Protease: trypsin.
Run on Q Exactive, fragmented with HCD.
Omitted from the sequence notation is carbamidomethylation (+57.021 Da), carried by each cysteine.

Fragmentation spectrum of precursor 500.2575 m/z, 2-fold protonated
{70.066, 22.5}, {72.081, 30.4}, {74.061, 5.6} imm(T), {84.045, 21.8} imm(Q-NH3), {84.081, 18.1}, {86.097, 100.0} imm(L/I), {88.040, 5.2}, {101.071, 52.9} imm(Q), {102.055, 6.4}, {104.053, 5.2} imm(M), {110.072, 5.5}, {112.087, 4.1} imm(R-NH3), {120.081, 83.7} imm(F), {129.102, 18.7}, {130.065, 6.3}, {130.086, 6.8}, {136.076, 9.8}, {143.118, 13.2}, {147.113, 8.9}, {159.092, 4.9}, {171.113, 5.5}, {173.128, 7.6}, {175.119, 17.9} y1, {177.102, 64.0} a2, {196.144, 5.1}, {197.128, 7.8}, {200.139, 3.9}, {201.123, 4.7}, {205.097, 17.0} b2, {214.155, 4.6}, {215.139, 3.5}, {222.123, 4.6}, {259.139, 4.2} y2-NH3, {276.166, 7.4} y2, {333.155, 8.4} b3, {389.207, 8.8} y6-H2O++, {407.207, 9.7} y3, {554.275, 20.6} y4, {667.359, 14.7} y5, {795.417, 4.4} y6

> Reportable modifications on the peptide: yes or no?
No reportable modification.

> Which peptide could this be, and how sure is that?
GFQLFMTR (0.99)

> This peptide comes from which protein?
Transcription termination/antitermination protein NusA (nusA, B6ENE1), residues 192 to 199.

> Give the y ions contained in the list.
y1, y2, y3, y4, y5 and y6.